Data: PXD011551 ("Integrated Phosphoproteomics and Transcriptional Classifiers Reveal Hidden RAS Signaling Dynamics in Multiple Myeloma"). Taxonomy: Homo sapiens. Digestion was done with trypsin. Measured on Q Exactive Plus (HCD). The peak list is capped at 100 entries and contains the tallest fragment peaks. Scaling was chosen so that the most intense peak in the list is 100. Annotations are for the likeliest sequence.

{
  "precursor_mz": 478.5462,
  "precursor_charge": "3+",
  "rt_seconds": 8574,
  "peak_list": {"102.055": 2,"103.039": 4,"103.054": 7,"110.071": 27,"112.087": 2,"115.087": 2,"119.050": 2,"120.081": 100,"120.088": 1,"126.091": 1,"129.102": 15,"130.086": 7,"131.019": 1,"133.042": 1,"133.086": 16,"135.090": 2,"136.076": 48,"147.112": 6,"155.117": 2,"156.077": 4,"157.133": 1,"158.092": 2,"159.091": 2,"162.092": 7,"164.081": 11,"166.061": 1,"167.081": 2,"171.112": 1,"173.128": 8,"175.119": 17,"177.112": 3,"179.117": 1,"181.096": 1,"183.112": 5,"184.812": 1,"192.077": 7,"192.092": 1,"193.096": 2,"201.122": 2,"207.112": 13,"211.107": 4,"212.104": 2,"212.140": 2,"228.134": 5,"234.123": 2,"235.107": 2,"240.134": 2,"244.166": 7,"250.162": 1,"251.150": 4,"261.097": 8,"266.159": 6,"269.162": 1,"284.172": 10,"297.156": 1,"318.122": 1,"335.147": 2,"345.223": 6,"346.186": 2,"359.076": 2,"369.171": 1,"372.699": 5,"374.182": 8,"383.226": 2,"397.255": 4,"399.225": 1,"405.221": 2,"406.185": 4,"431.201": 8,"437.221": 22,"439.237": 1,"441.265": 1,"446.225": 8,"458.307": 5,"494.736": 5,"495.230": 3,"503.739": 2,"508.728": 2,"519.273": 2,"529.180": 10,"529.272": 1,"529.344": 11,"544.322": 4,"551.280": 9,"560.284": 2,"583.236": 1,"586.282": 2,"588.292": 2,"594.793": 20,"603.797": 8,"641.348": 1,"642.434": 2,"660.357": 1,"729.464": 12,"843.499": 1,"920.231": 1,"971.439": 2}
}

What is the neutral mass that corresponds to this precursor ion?
It comes to 1432.617 Da, via (m/z − 1.00728) × 3.

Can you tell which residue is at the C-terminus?
Arginine, written R.

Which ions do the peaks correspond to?
immonium F 120.081
y(7)-H3PO4^2 437.221
y(10)-H3PO4^2 594.793
y(1) 175.119
a(2) 207.112
y(9)-H3PO4^2 551.280
y(8)-H3PO4^2 494.736
y(6)-H3PO4^2 372.699
y(3) 406.185
b(2) 235.107
immonium E 102.055
y(1)-NH3 158.092
immonium R-NH3 112.087
y(5)-H3PO4 588.292
y(2) 335.147
y(4) 519.273
y(2)-NH3 318.122
immonium C(cam) 133.042

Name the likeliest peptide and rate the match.
FSLDERS[Phospho]LAC[Carbamidomethyl]R - 99%

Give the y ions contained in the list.
y1, y2, y3 and y4.